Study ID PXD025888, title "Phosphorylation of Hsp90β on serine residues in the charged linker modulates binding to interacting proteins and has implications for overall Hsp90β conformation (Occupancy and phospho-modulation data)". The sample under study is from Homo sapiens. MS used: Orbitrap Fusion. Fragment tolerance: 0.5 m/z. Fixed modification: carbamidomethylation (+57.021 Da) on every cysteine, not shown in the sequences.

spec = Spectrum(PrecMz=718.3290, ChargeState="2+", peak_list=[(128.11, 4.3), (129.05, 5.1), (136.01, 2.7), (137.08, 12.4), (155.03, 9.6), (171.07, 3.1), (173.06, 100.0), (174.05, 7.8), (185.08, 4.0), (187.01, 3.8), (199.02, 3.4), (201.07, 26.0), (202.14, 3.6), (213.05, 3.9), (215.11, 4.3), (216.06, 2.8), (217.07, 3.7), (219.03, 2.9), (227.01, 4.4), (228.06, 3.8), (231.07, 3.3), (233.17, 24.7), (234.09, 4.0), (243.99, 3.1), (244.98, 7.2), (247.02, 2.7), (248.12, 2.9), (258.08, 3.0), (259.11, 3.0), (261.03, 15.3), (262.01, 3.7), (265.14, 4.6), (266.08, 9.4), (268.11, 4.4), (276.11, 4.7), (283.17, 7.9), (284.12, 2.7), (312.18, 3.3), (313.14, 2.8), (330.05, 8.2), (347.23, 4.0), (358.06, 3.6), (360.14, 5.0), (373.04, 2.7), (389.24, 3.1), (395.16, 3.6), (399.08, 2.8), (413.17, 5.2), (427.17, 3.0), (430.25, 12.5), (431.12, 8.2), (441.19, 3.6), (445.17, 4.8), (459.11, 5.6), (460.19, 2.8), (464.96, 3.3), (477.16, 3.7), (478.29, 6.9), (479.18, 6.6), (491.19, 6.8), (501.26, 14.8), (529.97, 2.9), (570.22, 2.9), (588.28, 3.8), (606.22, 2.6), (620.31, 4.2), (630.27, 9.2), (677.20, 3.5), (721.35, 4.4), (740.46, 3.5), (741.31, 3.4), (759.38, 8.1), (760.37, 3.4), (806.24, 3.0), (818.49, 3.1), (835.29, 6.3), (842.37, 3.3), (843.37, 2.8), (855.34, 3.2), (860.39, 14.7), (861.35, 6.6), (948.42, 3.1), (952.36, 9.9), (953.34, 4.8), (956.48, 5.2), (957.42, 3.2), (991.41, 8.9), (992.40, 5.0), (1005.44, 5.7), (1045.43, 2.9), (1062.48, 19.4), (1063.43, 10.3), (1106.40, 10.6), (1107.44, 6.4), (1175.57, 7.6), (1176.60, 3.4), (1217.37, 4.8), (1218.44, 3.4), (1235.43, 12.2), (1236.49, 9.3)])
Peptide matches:
1. SIEDMTEEAFQK[+8.0142] (confident)
Monoisotopic mass: 1434.6428 Da; Mass error: +0.4 ppm; Intensity explained: 48%; Protein: Insulin-degrading enzyme (IDE, P14735); Position in protein: 873-884; Protein's organism: Homo sapiens; Neutral mass: 1434.643 Da; Order not fixed by the main ion series: S1-I2
Peak annotations: 137.08 -> y_1-H2O; 155.03 -> y_1; 173.06 -> a_2; 201.07 -> b_2; 265.14 -> y_2-H2O; 266.08 -> y_2-NH3; 283.17 -> y_2; 312.18 -> b_3-H2O; 330.05 -> b_3; 413.17 -> y_3-NH3; 427.17 -> b_4-H2O; 430.25 -> y_3; 445.17 -> b_4; 501.26 -> y_4; 630.27 -> y_5; 677.20 -> b_6; 759.38 -> y_6; 760.37 -> y_6 isotope; 806.24 -> b_7; 842.37 -> y_7-H2O; 860.39 -> y_7; 861.35 -> y_7 isotope; 991.41 -> y_8; 992.40 -> y_8 isotope; 1106.40 -> y_9; 1107.44 -> y_9 isotope; 1235.43 -> y_10; 1236.49 -> y_10 isotope